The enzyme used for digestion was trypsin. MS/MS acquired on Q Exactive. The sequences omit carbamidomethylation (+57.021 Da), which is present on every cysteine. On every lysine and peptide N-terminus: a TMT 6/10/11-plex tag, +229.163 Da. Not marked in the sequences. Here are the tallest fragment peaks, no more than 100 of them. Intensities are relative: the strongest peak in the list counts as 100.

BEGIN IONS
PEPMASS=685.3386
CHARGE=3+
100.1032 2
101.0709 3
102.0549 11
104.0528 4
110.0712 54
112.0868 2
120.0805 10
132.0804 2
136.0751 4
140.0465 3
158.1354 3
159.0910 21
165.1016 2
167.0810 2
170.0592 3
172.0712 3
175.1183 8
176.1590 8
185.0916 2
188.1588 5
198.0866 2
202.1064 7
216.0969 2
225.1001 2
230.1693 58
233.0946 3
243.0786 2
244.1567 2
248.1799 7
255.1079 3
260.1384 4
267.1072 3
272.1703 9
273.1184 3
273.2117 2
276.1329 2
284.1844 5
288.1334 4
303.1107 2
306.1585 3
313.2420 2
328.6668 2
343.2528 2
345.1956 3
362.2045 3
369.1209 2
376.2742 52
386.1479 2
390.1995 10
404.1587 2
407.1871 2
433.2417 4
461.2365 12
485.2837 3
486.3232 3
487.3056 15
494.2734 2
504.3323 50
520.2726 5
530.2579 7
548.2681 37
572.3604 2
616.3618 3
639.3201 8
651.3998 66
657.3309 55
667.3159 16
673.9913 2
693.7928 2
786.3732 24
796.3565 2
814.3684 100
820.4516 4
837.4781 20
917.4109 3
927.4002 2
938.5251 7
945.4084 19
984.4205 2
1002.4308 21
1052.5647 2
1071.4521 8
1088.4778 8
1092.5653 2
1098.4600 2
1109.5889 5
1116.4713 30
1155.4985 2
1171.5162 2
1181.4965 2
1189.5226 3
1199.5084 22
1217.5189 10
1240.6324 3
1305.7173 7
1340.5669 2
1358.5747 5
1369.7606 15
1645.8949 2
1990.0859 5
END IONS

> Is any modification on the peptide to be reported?
Negative.

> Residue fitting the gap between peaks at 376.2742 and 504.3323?
Here the gap is 128.0581, a match for glutamine (Q) with its residue mass of 128.0586.

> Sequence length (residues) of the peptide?
13 amino acid residues.

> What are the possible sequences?
CASHEMGNTWFQK, probability 99%

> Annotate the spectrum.
| m/z | ion |
|---|---|
| 376.2742 | y1 |
| 504.3323 | y2 |
| 651.3998 | y3 |
| 837.4781 | y4 |
| 938.5251 | y5 |
| 1052.5647 | y6 |
| 1109.5889 | y7 |
| 1240.6324 | y8 |
| 390.1995 | b1 |
| 461.2365 | b2 |
| 548.2681 | b3 |
| 814.3684 | b5 |
| 945.4084 | b6 |
| 1002.4308 | b7 |
| 1116.4713 | b8 |
| 1217.5189 | b9 |
| 486.3232 | y2-18 |
| 487.3056 | y2-17 |
| 244.1567 | y2-17^2 |
| 820.4516 | y4-17 |
| 1092.5653 | y7-17 |
| 530.2579 | b3-18 |
| 667.3159 | b4-18 |
| 796.3565 | b5-18 |
| 927.4002 | b6-18 |
| 984.4205 | b7-18 |
| 1098.4600 | b8-18 |
| 1199.5084 | b9-18 |
| 693.7928 | b10-17^2 |
| 362.2045 | a1 |
| 433.2417 | a2 |
| 520.2726 | a3 |
| 786.3732 | a5 |
| 917.4109 | a6 |
| 1088.4778 | a8 |
| 1189.5226 | a9 |
| 172.0712 | int. GN |
| 198.0866 | int. NT-18 |
| 216.0969 | int. NT |
| 255.1079 | int. GNT-18 |
| 260.1384 | int. TW-28 |
| 267.1072 | int. HE |
| 273.1184 | int. GNT |
| 276.1329 | int. FQ |
| 288.1334 | int. TW |
| 303.1107 | int. MGN |
| 404.1587 | int. MGNT |
| 101.0709 | imm. Q |
| 102.0549 | imm. E |
| 104.0528 | imm. M |
| 110.0712 | imm. H |
| 120.0805 | imm. F |
| 159.0910 | imm. W |
| 230.1693 | intact tag |

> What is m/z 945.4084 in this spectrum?
The signal at m/z 945.4084 is annotated b6: the first 6 residues (CASHEM), charge 1+.

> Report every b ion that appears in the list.
b1, b2, b3, b5, b6, b7, b8 and b9.